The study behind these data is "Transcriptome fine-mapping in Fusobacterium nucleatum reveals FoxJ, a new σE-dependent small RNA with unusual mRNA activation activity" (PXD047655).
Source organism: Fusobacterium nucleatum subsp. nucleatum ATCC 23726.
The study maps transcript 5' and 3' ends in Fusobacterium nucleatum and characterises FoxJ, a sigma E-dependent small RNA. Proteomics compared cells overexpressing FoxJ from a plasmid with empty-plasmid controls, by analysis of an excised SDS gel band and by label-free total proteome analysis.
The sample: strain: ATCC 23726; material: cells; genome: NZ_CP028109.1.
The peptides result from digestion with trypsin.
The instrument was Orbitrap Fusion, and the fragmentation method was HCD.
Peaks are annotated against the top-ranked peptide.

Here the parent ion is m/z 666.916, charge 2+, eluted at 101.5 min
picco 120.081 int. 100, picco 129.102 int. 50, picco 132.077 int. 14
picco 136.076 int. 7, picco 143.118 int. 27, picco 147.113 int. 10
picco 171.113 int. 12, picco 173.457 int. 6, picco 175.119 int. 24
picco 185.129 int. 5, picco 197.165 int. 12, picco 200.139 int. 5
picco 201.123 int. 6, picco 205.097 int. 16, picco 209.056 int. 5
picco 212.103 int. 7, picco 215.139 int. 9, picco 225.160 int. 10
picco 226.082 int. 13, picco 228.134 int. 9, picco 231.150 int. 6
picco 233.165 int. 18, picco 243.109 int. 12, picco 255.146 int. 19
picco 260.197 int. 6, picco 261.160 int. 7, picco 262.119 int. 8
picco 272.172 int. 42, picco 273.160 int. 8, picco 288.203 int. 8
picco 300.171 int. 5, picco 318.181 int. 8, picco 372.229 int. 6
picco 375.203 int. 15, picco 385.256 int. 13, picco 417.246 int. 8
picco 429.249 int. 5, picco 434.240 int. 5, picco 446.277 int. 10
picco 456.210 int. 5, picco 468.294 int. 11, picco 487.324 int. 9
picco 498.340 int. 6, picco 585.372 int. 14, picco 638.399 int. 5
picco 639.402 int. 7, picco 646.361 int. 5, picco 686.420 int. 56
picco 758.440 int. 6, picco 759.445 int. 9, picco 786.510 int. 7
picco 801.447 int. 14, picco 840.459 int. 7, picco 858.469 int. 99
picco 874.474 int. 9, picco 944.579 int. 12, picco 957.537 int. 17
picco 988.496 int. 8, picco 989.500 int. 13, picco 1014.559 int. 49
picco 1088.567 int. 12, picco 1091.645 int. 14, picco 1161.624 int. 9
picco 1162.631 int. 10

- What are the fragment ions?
  147.113 y1+ +K, 260.197 y2+ +L, 487.324 y5+ +GGL, 786.510 y8+ +VSL, 944.579 y10+ +SA, 1091.645 y11+ +F, 129.102 y1-H2O+, 225.160 b2-NH3+, 372.229 b3-NH3+, 120.081 Imm-F

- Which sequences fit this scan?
  KLFSAVSLGGLLK (secure, 99%)
Further peaks fit a co-eluting peptide: GLFGVGDTSIIPR/2 at m/z 666.37, with 171.113 b2+, 175.119 y1+, 272.172 y2+, 318.181 b3+, 375.203 b4+, 385.256 y3+, 498.340 y4+, 585.372 y5+, 686.420 y6+, 801.447 y7+, 858.469 y8+, 957.537 y9+, 1014.559 y10+, 1161.624 y11+